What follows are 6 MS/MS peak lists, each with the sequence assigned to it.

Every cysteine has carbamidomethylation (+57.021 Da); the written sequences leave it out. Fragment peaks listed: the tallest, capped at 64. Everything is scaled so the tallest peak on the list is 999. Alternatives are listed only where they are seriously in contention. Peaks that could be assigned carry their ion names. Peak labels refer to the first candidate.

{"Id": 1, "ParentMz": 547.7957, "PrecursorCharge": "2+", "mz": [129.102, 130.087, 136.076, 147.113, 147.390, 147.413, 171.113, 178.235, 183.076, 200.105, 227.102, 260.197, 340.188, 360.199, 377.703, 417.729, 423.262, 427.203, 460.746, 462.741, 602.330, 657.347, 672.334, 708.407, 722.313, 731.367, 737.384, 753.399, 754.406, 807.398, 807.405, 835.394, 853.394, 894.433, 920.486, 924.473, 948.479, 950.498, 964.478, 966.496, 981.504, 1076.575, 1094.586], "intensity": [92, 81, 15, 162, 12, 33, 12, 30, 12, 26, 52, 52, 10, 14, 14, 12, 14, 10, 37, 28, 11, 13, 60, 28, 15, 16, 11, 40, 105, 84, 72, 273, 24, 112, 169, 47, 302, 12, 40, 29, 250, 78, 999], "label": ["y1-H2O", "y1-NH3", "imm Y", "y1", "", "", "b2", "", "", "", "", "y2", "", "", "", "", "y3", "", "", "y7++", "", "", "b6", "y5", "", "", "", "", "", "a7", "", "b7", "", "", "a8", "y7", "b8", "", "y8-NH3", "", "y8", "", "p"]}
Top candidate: LGTDREYLK
Certainty: very high, 99%
Could also be: nothing close

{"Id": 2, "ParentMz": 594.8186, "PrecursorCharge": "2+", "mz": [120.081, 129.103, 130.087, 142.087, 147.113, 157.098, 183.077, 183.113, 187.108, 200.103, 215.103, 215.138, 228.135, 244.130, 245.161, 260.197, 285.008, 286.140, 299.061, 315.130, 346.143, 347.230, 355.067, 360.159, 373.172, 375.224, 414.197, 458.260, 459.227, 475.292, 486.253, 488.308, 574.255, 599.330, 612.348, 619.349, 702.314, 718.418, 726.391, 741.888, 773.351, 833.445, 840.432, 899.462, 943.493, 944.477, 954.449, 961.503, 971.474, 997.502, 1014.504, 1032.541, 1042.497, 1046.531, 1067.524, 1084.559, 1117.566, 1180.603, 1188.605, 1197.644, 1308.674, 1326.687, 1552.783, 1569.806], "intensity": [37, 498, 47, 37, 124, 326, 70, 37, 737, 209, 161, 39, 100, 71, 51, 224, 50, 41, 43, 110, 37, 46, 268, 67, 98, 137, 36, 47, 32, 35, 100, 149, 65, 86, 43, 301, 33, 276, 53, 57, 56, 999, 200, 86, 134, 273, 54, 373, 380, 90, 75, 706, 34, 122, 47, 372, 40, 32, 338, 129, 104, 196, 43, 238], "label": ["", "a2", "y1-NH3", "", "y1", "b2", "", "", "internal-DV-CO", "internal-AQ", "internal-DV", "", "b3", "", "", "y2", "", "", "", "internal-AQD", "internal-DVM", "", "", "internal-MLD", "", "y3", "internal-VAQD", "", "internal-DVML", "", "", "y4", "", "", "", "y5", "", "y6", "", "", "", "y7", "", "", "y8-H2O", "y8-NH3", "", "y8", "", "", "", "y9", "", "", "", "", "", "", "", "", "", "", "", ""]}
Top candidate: GVAQDVMLDIK
Certainty: very high, 99%
Could also be: nothing close

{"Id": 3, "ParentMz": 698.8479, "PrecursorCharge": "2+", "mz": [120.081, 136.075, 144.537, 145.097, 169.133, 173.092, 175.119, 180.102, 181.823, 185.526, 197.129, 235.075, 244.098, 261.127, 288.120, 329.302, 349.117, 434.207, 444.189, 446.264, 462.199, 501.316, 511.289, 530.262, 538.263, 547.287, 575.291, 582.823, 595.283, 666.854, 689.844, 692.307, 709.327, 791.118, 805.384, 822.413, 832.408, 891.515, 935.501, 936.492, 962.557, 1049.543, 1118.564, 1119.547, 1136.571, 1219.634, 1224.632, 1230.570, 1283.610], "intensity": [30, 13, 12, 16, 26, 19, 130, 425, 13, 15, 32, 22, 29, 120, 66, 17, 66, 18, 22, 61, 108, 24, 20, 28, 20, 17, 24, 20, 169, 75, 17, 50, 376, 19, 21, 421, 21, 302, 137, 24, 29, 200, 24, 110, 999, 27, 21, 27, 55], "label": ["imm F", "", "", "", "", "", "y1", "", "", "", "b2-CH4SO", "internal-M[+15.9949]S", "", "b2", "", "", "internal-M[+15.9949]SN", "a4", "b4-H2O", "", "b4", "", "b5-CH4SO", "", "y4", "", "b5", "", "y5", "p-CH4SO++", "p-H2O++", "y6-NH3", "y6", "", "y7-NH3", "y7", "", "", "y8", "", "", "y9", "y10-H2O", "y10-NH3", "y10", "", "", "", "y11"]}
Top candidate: IM[+15.9949]SNLLNGTFDR
Certainty: very high, 99%
Could also be: nothing close

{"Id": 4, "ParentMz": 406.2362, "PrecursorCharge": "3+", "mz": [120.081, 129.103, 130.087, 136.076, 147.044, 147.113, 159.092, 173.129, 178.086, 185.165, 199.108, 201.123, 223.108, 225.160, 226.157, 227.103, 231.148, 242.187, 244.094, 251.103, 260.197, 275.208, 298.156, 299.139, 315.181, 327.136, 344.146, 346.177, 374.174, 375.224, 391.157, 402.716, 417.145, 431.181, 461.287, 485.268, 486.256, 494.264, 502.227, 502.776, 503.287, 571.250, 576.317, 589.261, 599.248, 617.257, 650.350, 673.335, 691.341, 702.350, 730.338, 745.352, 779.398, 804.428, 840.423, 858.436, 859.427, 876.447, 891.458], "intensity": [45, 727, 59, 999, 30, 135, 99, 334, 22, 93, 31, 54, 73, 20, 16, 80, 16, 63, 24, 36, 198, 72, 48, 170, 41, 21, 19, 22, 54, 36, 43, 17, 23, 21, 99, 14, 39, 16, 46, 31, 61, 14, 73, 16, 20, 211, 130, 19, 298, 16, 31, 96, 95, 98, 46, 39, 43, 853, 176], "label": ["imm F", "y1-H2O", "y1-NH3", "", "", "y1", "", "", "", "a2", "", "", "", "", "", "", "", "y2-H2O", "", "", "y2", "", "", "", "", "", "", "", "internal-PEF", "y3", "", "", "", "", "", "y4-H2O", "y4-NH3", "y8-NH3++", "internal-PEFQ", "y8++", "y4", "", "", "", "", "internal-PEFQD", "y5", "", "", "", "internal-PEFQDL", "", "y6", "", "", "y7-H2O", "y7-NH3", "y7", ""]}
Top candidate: VLKPEFQDLK
Certainty: very high, 99%
Could also be: nothing close

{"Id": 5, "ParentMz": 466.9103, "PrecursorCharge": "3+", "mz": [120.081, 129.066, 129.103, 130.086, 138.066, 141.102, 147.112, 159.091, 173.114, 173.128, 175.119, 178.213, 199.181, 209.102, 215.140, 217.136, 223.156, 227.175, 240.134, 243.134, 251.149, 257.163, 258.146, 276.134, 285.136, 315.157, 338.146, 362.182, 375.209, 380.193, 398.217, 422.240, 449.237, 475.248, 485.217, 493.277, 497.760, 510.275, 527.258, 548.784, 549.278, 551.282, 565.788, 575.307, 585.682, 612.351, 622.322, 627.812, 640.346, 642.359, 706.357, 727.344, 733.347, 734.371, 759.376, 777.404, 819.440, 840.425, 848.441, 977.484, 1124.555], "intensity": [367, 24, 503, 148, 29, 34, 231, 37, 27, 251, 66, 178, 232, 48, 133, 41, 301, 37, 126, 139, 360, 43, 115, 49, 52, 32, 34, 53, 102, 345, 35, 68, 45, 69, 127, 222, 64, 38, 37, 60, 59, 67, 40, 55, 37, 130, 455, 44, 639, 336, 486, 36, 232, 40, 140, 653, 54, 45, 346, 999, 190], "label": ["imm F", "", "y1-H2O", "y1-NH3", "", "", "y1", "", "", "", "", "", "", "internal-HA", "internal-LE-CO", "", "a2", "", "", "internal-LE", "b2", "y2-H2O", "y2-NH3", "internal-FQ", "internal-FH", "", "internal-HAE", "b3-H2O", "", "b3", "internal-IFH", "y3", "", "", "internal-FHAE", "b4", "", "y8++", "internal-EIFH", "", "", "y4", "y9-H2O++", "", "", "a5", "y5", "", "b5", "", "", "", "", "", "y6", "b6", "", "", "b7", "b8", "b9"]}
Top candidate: HLEIFHAEFQK
Certainty: very high, 99%
Could also be: nothing close

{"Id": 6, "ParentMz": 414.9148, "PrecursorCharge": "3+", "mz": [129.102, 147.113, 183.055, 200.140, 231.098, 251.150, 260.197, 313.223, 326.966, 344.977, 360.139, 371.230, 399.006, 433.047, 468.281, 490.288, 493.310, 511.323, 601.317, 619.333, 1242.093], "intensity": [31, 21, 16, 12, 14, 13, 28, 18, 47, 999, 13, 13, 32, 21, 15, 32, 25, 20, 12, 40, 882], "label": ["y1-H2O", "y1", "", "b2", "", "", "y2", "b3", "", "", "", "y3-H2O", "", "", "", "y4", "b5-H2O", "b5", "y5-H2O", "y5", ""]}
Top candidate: AKLPTLETEIK
Certainty: high, 90%
Could also be: nothing close

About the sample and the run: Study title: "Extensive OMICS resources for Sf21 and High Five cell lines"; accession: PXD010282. Species in the dataset: Spodoptera frugiperda and Trichoplusia ni. For digestion, trypsin was used. Peaks come from MaxQuant's processed lists, in which most multiply charged fragments are given as 1+.